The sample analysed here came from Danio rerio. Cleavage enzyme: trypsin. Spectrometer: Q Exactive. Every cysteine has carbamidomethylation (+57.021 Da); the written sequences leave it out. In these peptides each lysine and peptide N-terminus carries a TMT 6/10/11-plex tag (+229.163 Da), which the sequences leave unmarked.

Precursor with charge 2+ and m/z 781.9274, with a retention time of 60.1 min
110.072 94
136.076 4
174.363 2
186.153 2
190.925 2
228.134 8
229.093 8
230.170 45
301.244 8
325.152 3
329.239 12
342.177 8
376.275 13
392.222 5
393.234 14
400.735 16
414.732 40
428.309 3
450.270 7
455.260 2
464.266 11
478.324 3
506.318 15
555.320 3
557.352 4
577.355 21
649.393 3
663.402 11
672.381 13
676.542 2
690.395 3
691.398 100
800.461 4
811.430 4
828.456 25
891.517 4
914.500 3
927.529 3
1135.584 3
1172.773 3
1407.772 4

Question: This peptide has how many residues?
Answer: The peptide is 11 residues long.

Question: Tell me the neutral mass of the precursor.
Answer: Multiplying (m/z − 1.00728) by 2 gives a neutral mass of 1561.840 Da.

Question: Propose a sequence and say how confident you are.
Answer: YIANHVLNNLY - confident

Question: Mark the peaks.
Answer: {"b4": 691.398, "imm. H": 110.072, "whole tag": 230.170, "b5^2": 414.732, "b5": 828.456, "b3": 577.355, "b2": 506.318, "b1": 393.234, "a4": 663.402, "b6^2": 464.266, "int LN": 228.134, "int NN": 229.093, "int LNN": 342.177, "a5": 800.461, "imm. Y": 136.076, "b5-NH3": 811.430, "a2": 478.324, "b6": 927.529, "b6-H2O^2": 455.260}
Looks chimeric with: VVEDIECLK, charge 2, m/z 781.95; its peaks: y1 376.275, b2 428.309, b3 557.352, y3 649.393, b4 672.381, y5 891.517, b6 914.500, y7 1135.584